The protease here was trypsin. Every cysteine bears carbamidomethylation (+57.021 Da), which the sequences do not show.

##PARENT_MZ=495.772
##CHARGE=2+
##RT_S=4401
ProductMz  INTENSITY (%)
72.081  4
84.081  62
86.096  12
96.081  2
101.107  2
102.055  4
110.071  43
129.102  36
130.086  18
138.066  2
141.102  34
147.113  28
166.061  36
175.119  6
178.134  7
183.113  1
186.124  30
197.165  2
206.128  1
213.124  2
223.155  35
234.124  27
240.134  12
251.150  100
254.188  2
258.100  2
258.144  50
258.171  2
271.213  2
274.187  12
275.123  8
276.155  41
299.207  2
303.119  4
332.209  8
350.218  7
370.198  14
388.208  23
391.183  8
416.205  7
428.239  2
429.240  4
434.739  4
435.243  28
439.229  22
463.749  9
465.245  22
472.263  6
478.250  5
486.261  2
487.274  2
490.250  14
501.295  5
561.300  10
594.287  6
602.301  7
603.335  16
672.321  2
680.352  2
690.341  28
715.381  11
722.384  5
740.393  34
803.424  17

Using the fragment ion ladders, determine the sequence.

At charge 2+, a precursor m/z of 495.772 gives a neutral mass of 989.529 Da.

y ladder, starting at 19.018 for water plus a proton, read from the C-terminus:
y1 147.113: +128.095 = K
y2 276.155: +129.042 = E
y3 391.183: +115.028 = D
y4 490.250: +99.067 = V
y5 603.335: +113.085 = L/I
y6 740.393: +137.058 = H
Interval from the last y ion to the full peptide (MH+): 250.14 = possibly H + L/I (order not shown)

The b ions, taken from the N-terminus, build up from a proton (1.007):
b2 251.150: +250.143 = possibly H + L/I (order not shown)
b3 388.208: +137.058 = H
b4 501.295: +113.087 = L/I
b6 715.381: +214.086 = possibly D + V (order not shown)
What remains between the final b ion and the whole peptide (MH+, less water)? 257.15 = possibly E + K, or R + T (order not shown)

These steps get as far as <250.143>HLVDEK, leaving the gaps open. Each L may be isoleucine.

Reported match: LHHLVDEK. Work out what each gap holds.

250.143 Da is LH, whose residues add up to 250.143.
Its calculated mass is 989.529 Da, and the precursor gives 989.529.

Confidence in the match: very high, 99%
Peak labels: 72.081 = immonium V | 84.081 = immonium K-NH3 | 86.096 = immonium L/I | 101.107 = immonium K | 102.055 = immonium E | 110.071 = immonium H | 129.102 = y1-H2O | 130.086 = y1-NH3 | 147.113 = y1 | 223.155 = a2 | 251.150 = b2 | 258.144 = y2-H2O | 275.123 = internal HH | 276.155 = y2 | 350.218 = internal HLV | 370.198 = b3-H2O | 388.208 = b3 | 391.183 = y3 | 439.229 = y7²⁺ | 465.245 = internal HLVD | 487.274 = internal HHLV | 490.250 = y4 | 501.295 = b4 | 603.335 = y5 | 715.381 = b6 | 722.384 = y6-H2O | 740.393 = y6